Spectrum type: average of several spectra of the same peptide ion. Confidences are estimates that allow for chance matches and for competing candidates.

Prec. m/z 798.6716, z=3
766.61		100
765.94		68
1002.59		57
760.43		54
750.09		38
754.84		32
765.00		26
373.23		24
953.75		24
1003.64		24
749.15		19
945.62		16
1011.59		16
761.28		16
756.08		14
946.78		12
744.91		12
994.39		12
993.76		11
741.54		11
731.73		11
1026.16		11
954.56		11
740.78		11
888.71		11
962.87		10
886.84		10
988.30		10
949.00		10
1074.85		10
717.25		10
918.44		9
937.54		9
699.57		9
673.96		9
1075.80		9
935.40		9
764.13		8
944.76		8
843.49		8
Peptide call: NMDC[Carbamidomethyl]HNYIINQHSNS[Phospho]IPEK
Probability: 50%
Close rivals: NMDC[Carbamidomethyl]HNYIINQHS[Phospho]NSIPEK (confidence 35%)
Interpreted peaks for the leading candidate: 373.23: y3, 673.96: y11^2+, 750.09: b18^3+, 765.94: precursor-H3PO4^3+, 888.71: y15-H3PO4^2+, 935.40: b7, 937.54: y15^2+, 1002.59: b16-H2O^2+, 1011.59: b16^2+, 1026.16: y17-H3PO4^2+, 1074.85: y17^2+

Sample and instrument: The sample comes from Plasmodium falciparum. Fragmentation: CID. The fragment scans are low resolution (about ±0.5 m/z).